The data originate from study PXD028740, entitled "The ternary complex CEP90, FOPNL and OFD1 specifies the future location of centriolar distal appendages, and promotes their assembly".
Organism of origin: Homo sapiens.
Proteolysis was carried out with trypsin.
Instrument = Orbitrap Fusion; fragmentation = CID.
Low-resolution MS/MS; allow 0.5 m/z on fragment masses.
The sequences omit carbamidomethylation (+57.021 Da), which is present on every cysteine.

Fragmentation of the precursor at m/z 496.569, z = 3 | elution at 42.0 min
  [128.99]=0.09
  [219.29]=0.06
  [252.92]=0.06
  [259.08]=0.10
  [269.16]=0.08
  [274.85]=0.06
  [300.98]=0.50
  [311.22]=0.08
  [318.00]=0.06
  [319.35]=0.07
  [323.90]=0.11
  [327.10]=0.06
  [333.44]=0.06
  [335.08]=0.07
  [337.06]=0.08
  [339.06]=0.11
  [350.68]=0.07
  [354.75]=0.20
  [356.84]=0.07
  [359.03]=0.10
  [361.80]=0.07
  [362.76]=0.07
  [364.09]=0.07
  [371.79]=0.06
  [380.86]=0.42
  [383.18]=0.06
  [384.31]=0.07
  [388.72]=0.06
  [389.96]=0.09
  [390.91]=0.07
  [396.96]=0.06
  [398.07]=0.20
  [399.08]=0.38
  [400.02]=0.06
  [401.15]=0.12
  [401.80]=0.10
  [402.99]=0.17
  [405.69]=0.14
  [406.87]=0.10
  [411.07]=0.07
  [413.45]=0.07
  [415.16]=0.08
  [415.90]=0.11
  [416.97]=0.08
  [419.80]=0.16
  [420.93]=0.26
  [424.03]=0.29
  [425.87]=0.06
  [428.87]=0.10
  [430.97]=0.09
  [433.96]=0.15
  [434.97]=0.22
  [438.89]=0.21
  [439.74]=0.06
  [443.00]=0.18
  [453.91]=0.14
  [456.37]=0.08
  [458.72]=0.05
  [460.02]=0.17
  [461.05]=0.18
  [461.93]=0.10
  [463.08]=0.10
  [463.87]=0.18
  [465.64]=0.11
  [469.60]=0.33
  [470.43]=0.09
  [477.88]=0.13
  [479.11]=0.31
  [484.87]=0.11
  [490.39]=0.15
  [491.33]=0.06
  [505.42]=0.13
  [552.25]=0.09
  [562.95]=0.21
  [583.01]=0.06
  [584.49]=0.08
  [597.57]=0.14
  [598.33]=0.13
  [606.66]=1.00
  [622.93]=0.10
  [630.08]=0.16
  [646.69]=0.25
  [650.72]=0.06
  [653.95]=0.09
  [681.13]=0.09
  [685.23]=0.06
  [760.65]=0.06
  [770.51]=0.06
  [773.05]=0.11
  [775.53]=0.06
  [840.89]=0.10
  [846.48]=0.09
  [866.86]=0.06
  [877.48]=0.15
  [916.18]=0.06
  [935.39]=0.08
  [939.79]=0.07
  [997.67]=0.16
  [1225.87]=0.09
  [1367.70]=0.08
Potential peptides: {"EM[Oxidation]SDYSLLKEEK": 0.90}
PTMs: oxidation on M2
Molecular formula: C63H102N14O25S
Cleavages seen: 4 of 11
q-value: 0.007
Protein match: Centriole and centriolar satellite protein OFD1 (OFD1, O75665)
Protein positions: 433-444
Protein's organism: Homo sapiens
Precursor neutral mass: 1486.685 Da
Explained peaks: 259.08 b2-18 or y2-17, 323.90 y5^2+, 364.09 b3, 424.03 y7^2+, 461.05 b4-18, 469.60 b8-18^2+, 479.11 b4, 505.42 y8^2+, 562.95 y9^2+, 606.66 y10^2+ or b10^2+, 846.48 y7